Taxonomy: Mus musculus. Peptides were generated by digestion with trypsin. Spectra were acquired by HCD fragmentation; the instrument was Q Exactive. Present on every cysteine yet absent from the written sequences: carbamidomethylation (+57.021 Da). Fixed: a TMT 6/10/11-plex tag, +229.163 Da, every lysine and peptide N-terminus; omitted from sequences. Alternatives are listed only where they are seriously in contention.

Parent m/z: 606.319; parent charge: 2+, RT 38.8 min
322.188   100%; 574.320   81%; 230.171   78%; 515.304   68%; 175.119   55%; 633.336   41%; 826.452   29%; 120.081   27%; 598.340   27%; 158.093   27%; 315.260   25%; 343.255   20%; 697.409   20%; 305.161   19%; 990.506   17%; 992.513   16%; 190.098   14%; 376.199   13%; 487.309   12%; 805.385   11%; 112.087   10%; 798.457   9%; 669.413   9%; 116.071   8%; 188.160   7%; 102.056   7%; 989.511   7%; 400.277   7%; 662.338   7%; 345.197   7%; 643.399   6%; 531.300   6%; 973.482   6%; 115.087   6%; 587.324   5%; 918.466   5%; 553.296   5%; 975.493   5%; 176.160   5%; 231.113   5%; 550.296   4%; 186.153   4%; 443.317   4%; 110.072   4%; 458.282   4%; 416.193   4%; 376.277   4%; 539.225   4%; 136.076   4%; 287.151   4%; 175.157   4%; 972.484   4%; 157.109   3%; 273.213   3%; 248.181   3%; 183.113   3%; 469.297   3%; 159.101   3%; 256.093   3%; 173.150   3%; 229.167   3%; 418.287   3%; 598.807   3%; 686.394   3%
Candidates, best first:
1. IGDM(ox)VEFR (0.99)
PTMs: oxidation on M4
Chemical formula: C50[13C]4H87N12[15N]O16S
Explained intensity: 74%
Protein: NADH-cytochrome b5 reductase 1 (Cyb5r1, Q9DB73)
Position in protein: 140-147
Species: Mus musculus
Order not fixed by the main ion series: V5-E6
Ions assigned:
m/z 322.188: y2
m/z 574.320: p-CH4SO++
m/z 230.171: intact tag
m/z 515.304: b3
m/z 175.119: y1
m/z 633.336: y5-CH4SO
m/z 826.452: b6-CH4SO
m/z 120.081: imm. F
m/z 598.340: b4-CH4SO
m/z 158.093: y1-NH3
m/z 315.260: a1
m/z 343.255: b1
m/z 697.409: b5-CH4SO
m/z 305.161: y2-NH3
m/z 487.309: a3
m/z 805.385: y7-CH4SO
m/z 112.087: imm. R-NH3
m/z 102.056: imm. E
m/z 400.277: b2
m/z 662.338: b4
m/z 550.296: y4
m/z 157.109: y1-H2O